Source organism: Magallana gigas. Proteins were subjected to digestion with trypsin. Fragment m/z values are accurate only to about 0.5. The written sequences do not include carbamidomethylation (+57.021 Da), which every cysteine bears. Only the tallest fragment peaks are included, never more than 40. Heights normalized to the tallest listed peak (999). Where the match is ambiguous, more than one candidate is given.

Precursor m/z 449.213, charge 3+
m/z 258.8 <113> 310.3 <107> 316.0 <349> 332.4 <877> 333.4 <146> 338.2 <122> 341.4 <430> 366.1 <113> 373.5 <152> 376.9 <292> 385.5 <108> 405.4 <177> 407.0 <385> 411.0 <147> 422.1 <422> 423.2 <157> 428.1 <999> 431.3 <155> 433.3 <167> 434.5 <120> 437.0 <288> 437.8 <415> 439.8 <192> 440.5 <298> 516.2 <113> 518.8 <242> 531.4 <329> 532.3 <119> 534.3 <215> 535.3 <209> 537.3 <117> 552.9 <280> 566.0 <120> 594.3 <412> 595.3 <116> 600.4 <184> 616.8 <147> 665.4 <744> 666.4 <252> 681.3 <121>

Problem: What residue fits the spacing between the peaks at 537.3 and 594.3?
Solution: The gap comes to 57.0. The residue that fits is glycine (G), residue mass 57.0.

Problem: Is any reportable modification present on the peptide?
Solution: Yes, oxidation on M2 and oxidation on M5.

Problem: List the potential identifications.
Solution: RM[+15.9949]ETM[+15.9949]AGNLYK (99%)

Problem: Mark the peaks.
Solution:
| m/z | ion |
|---|---|
| 665.4 | y(6) |
| 341.4 | b(5)^2 |
| 594.3 | y(5) |
| 407.0 | y(7)^2 |
| 376.9 | b(6)^2 |
| 666.4 | y(6)+i |
| 518.8 | b(9)^2 |
| 534.3 | b(4) |
| 600.4 | b(10)^2 |
| 405.4 | b(7)^2 |
| 681.3 | b(5) |
| 537.3 | y(4) |
| 310.3 | y(2) |